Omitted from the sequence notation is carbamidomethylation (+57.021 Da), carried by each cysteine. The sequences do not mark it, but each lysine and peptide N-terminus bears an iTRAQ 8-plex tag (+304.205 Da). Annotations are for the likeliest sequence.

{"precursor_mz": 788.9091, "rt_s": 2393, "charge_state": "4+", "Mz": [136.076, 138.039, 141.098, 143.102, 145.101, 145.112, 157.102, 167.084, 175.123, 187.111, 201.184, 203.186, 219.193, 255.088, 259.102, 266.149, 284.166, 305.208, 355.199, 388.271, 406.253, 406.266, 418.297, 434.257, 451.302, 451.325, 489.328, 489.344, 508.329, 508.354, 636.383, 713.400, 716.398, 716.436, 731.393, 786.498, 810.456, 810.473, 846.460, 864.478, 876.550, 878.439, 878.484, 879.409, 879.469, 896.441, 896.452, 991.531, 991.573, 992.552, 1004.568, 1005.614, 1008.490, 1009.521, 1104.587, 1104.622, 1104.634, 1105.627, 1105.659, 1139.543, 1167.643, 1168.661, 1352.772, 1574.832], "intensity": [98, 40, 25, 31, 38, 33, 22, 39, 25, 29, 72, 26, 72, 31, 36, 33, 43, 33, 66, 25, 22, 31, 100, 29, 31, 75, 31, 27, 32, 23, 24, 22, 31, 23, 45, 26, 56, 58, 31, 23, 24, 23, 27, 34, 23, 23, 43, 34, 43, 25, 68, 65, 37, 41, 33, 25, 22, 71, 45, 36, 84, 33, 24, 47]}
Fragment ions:
451.33 → y1 +K
713.40 → y3 +FD
810.47 → y4 +P
434.26 → b1 +E
896.44 → b5
1009.52 → b6 +L
878.44 → b5-18
879.41 → b5-17
991.53 → b6-18
406.27 → a1
136.08 → imm Y
Peptide: EYNQGLVEDEDATVFTQVPFDK
Assignment confidence: probable, 90%
PTMs: only the fixed ones; Formula: C127[13C]14H214N32[15N]2O47; Monoisotopic mass: 3151.5811 Da; Error: +8.3 ppm; Share of listed intensity explained: 19%; Bond coverage: 6 of 21; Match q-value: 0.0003; Organism: Arachis hypogaea

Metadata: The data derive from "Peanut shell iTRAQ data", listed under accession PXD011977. Taxonomy: Arachis hypogaea. The sample: run type: fraction series; material: shell; extract: high-pH reversed-phase peptide fraction; itraq channels: mixed treatment conditions. Proteins were cut into peptides with trypsin. The experiment used TripleTOF 5600 as its mass spectrometer.